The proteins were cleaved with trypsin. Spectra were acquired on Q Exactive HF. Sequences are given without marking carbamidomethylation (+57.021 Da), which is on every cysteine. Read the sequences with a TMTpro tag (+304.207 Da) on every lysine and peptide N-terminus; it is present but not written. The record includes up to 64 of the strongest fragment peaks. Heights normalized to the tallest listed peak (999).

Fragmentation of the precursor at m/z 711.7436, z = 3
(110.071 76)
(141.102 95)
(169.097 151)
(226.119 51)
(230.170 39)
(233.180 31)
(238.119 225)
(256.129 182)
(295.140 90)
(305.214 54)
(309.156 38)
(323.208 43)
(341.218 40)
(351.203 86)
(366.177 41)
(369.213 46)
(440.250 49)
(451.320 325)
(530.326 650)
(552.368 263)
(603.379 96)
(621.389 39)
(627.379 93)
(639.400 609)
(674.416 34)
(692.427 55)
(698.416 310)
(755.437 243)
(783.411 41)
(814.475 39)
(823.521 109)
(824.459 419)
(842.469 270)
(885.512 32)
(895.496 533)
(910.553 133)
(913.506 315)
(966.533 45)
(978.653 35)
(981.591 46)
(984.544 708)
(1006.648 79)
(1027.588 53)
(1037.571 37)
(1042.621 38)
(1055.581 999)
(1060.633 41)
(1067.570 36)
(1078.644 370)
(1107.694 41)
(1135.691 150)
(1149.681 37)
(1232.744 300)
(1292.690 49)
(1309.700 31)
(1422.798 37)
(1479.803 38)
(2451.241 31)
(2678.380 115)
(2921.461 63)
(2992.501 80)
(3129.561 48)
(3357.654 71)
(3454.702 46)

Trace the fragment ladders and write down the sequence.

The precursor, m/z 711.7436 with charge state 3+, has neutral mass 2132.209 Da.

y series from the C-terminal end, starting value H2O + H+ (19.018):
y1 451.320: +432.302 = K(+304.21)
y2 552.368: +101.048 = T
y3 639.400: +87.032 = S
y5 823.521: +184.121 = a gap that may be A + L/I (this step gives no order)
y6 910.553: +87.032 = S
y7 981.591: +71.038 = A
y8 1078.644: +97.053 = P
y9 1149.681: +71.037 = A
Spacing between the final y ion and MH+: 983.54 = a gap that this step does not resolve

b series from the N-terminal end, starting value H+ (1.007):
b2 530.326: +529.319 = a gap that may be P + Q, after taking off the terminal +304.21 (this step gives no order)
b3 627.379: +97.053 = P
b4 698.416: +71.037 = A
b5 755.437: +57.021 = G
b6 842.469: +87.032 = S
b7 913.506: +71.037 = A
b8 984.544: +71.038 = A
b9 1055.581: +71.037 = A

That gives <gap 529.319>PAGSAAAPAS<gap 184.121>STK; these steps do not settle the rest.

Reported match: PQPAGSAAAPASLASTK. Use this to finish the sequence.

529.319: (+304.21)-PQ, 529.318 by calculation
184.121: LA, 184.121 by calculation
The whole peptide comes to 2132.209 Da, against 2132.209 measured.

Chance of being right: 99%
Matched peaks: 141.102 (int(PA-CO)), 169.097 (int(PA)), 226.119 (int(QP)), 238.119 (int(PAS-H2O)), 256.129 (int(PAS)), 305.214 (intact tag), 369.213 (int(PASL)), 440.250 (int(PASLA)), 451.320 (y1), 530.326 (b2), 552.368 (y2), 621.389 (y3-H2O), 627.379 (b3), 639.400 (y3), 692.427 (y4-H2O), 698.416 (b4), 755.437 (b5), 814.475 (a6), 823.521 (y5), 824.459 (b6-H2O), 842.469 (b6), 885.512 (a7), 895.496 (b7-H2O), 910.553 (y6), 913.506 (b7), 966.533 (b8-H2O), 981.591 (y7), 984.544 (b8), 1027.588 (a9), 1037.571 (b9-H2O), 1055.581 (b9), 1060.633 (y8-H2O), 1078.644 (y8), 1149.681 (y9), 1292.690 (b12-H2O)